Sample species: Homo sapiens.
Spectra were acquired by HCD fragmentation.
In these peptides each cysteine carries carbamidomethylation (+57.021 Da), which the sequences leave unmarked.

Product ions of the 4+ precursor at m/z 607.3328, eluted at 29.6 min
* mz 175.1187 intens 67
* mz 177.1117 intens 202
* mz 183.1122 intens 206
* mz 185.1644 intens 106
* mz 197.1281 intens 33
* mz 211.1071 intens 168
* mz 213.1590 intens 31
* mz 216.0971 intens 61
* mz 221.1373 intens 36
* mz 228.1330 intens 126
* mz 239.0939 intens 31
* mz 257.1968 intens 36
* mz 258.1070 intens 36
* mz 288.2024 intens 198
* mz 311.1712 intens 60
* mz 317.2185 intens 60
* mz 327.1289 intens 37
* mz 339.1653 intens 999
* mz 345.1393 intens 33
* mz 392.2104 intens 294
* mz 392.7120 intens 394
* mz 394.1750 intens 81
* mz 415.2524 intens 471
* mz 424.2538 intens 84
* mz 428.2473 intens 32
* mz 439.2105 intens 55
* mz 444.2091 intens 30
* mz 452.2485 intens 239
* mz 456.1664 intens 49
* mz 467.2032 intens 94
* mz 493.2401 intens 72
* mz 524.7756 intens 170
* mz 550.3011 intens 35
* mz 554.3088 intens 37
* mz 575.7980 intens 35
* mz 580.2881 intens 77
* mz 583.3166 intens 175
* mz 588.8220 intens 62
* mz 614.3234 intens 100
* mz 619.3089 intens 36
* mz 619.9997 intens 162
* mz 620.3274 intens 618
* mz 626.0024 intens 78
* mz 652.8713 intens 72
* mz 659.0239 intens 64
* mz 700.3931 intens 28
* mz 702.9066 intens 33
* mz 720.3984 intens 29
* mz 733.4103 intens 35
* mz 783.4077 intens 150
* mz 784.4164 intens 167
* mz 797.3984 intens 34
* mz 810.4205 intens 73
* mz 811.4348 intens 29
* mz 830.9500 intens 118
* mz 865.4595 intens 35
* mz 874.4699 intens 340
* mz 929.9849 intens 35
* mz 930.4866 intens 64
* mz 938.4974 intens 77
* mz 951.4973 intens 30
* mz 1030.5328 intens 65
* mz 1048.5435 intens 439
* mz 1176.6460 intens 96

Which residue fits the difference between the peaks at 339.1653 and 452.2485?
The two peaks differ by 113.0832; this matches leucine or isoleucine (L/I), residue mass 113.0841.

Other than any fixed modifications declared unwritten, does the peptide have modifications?
Yes, this peptide has cyclisation to pyroglutamate on the N-terminus.

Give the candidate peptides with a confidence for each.
(-17.03)-QVQLVQSGAEVKKPGSSVKVSCK
Est. probability: 99%

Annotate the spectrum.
[(339.1653, "b3"), (1048.5435, "y10"), (874.4699, "y17++"), (452.2485, "b4"), (183.1122, "a2"), (583.3166, "y17+++"), (524.7756, "y10++"), (211.1071, "b2"), (228.1330, "internal VQ"), (830.9500, "y16++"), (185.1644, "internal LV-CO"), (1176.6460, "y11"), (424.2538, "a4"), (394.1750, "y3"), (626.0024, "y18+++"), (938.4974, "y18++"), (493.2401, "y4"), (652.8713, "y12++"), (1030.5328, "y10-H2O"), (659.0239, "y19+++"), (930.4866, "y18-NH3++ isotope"), (588.8220, "y11++"), (216.0971, "internal QS"), (311.1712, "y5++"), (554.3088, "y16+++"), (257.1968, "internal KK"), (258.1070, "internal GAE"), (929.9849, "y18-NH3++"), (865.4595, "y17-H2O++"), (345.1393, "internal SGAE"), (428.2473, "internal LVQS"), (213.1590, "internal LV"), (951.4973, "y9"), (720.3984, "y6")]

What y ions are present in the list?
y3, y4, y5, y6, y9, y10, y11, y12, y16, y17, y18 and y19.

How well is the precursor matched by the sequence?
The theoretical value, m/z 607.3323, yields a relative error of +0.9 ppm.

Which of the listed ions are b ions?
b2, b3 and b4.